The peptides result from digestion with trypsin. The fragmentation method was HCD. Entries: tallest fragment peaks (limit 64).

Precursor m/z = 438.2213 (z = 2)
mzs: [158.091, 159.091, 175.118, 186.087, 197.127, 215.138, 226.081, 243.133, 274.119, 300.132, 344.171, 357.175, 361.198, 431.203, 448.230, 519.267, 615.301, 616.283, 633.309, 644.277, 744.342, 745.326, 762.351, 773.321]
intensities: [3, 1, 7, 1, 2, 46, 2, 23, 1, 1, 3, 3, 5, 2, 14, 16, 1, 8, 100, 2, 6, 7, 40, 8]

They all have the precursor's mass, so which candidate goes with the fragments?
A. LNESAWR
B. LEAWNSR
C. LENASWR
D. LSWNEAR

Select C (LENASWR).

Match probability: 99%
Assignments: y1-17 at 158.091; imm(W) at 159.091; y1 at 175.118; int(NA) at 186.087; a2 at 215.138; b2 at 243.133; int(SW) at 274.119; y2-17 at 344.171; b3 at 357.175; y2 at 361.198; y3-17 at 431.203; y3 at 448.230; y4 at 519.267; y5-18 at 615.301; y5-17 at 616.283; y5 at 633.309; y6-18 at 744.342; y6-17 at 745.326; y6 at 762.351